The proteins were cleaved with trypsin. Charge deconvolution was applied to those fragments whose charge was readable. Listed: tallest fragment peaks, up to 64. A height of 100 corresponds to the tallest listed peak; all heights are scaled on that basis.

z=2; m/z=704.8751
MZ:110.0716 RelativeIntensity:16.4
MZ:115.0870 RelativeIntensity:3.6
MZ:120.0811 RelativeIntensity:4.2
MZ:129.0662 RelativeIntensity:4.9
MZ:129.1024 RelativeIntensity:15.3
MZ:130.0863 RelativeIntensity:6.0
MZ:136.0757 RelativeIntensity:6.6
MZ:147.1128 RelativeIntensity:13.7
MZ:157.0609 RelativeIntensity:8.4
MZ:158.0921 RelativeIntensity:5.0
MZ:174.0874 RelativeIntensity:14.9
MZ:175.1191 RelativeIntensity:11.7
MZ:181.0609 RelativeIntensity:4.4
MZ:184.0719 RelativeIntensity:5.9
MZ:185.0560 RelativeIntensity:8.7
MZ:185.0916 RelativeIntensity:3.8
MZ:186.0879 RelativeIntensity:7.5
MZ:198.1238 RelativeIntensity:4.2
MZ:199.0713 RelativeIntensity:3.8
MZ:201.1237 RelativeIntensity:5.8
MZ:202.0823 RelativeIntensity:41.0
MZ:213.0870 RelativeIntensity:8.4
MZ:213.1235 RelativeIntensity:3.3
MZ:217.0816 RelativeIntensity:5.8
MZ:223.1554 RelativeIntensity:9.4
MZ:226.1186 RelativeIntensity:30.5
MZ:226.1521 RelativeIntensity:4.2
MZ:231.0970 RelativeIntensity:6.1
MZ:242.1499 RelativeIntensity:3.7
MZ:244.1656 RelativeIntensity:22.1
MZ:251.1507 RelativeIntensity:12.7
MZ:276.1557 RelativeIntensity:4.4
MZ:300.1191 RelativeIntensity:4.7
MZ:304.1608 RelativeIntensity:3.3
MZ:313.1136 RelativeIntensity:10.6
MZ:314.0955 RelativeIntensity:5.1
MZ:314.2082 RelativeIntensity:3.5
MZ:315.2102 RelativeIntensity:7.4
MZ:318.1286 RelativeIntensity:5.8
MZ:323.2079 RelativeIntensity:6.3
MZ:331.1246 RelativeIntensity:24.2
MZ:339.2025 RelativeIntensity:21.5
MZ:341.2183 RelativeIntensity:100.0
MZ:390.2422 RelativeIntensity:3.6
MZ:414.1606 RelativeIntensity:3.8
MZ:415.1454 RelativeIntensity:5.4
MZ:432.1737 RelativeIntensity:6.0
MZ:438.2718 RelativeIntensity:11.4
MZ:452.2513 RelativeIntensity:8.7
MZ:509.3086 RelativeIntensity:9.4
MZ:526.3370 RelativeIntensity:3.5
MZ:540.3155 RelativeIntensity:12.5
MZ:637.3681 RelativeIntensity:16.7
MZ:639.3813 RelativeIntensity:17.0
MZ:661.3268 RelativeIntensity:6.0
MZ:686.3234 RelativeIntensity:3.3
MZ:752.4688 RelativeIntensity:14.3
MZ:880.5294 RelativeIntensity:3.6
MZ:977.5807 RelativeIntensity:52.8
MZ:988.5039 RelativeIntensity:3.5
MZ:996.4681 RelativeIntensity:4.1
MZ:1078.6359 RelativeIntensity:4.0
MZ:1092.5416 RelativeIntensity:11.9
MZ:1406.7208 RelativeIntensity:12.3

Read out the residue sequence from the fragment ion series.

The neutral mass of the precursor (m/z 704.8751, 2+) is 1407.736 Da.

The y ladder begins at 19.018 (water plus a proton) and is read from the C-terminus:
y1 147.1128: +128.0950 = K
y2 244.1656: +97.0528 = P
y3 341.2183: +97.0527 = P
y5 540.3155: +199.0972 = a gap that may be A + Q (this step gives no order)
y6 639.3813: +99.0658 = V
y7 752.4688: +113.0875 = L/I
y8 880.5294: +128.0606 = Q
y9 977.5807: +97.0513 = P
y10 1078.6359: +101.0552 = T
From the final y ion to the full peptide (MH+): 330.11 = an open gap

The b series is read from the N-terminus and starts from a proton (1.007):
b2 202.0823: +201.0750 = a gap that may be N + S (this step gives no order)
b3 331.1246: +129.0423 = E
b4 432.1737: +101.0491 = T

That gives <201.0750>ETPQLV<199.0972>PPK; these steps do not settle the rest. Leu and Ile weigh the same, so both are written L.

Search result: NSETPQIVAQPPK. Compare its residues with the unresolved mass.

201.0750: NS, 201.075 by calculation
199.0972: AQ, 199.096 by calculation
The peptide's calculated mass is 1407.736 Da.

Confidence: confident
Peak annotations:
- y1-H2O, 129.1024
- y1-NH3, 130.0863
- y1, 147.1128
- a2, 174.0874
- b2-H2O, 184.0719
- b2-NH3, 185.0560
- int(PQ-CO), 198.1238
- int(SE-H2O), 199.0713
- b2, 202.0823
- int(ET-H2O), 213.0870
- int(SE), 217.0816
- int(PQ), 226.1186
- int(ET), 231.0970
- int(QI), 242.1499
- y2, 244.1656
- int(SET-H2O), 300.1191
- b3-H2O, 313.1136
- b3-NH3, 314.0955
- int(SET), 318.1286
- y3-H2O, 323.2079
- b3, 331.1246
- int(PQI), 339.2025
- y3, 341.2183
- b4-H2O, 414.1606
- b4-NH3, 415.1454
- b4, 432.1737
- int(PQIV), 438.2718
- y4-NH3, 452.2513
- int(PQIVA), 509.3086
- y5, 540.3155
- int(PQIVAQ), 637.3681
- y6, 639.3813
- y7, 752.4688
- y8, 880.5294
- y9, 977.5807
- y10, 1078.6359